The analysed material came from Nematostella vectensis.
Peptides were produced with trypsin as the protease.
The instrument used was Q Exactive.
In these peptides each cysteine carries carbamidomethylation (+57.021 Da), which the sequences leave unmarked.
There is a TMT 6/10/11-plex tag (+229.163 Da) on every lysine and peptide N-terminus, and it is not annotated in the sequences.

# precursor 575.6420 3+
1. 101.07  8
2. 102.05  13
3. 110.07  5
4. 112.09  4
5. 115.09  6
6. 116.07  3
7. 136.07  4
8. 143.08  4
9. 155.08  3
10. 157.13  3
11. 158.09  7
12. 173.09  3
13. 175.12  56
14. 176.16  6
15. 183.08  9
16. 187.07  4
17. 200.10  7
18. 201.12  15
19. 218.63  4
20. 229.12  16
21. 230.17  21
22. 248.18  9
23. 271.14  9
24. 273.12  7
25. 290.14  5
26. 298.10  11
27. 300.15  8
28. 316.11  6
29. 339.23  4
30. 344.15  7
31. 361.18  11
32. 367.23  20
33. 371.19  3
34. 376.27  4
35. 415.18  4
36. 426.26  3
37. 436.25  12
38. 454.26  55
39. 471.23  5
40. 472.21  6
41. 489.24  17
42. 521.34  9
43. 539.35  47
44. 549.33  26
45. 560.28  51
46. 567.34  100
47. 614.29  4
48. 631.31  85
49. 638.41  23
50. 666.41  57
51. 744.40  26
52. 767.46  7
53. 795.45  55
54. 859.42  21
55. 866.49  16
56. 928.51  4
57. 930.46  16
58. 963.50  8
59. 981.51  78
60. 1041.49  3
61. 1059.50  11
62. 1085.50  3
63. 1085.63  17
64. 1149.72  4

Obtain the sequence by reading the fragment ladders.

A precursor at m/z 575.6420 with charge 3+ means a neutral mass of 1723.904 Da.

y fragments, read from the C-terminus, starting with one water and one proton (19.018):
y1 175.12: +156.10 = R
y2 290.14: +115.02 = D
y3 361.18: +71.04 = A
y4 489.24: +128.06 = Q
y5 560.28: +71.04 = A
y6 631.31: +71.03 = A
y7 744.40: +113.09 = L/I
y8 859.42: +115.02 = D
y9 930.46: +71.04 = A
y10 1059.50: +129.04 = E
From the last y ion to the whole peptide (MH+): 665.41 = an unread stretch

From a start of one proton (1.007), the b ions read from the N-terminal end:
b1 367.23: +366.22 = H with the terminal +229.16
b2 454.26: +87.03 = S
b3 567.34: +113.08 = L/I
b4 666.41: +99.07 = V
b5 795.45: +129.04 = E
b6 866.49: +71.04 = A
b7 981.51: +115.02 = D

The sequence assigned to this spectrum is HSLVEADIAAQADR, and its computed mass is 1723.906 Da. The mass differences alone cannot distinguish L from I.

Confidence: high
Fragment annotation: imm(Q) (101.07), imm(E) (102.05), imm(H) (110.07), imm(R-NH3) (112.09), internal-AA-CO (115.09), internal-AA (143.08), y1-NH3 (158.09), y1 (175.12), internal-AD (187.07), internal-AQ (200.10), internal-SL (201.12), b2-H2O++ (218.63), internal-VE (229.12), intact tag (230.17), internal-AAQ (271.14), y2-NH3 (273.12), y2 (290.14), internal-EAD-H2O (298.10), internal-VEA (300.15), internal-EAD (316.11), a1 (339.23), y3-NH3 (344.15), y3 (361.18), b1 (367.23), internal-ADIA (371.19), internal-VEAD (415.18), a2 (426.26), b2-H2O (436.25), b2 (454.26), y4-H2O (471.23), y4-NH3 (472.21), y4 (489.24), a3 (539.35), b3-H2O (549.33), y5 (560.28), b3 (567.34), y6-NH3 (614.29), y6 (631.31), a4 (638.41), b4 (666.41), y7 (744.40), a5 (767.46), b5 (795.45), y8 (859.42), b6 (866.49), y9 (930.46), b7-H2O (963.50), b7 (981.51), y10-H2O (1041.49), y10 (1059.50)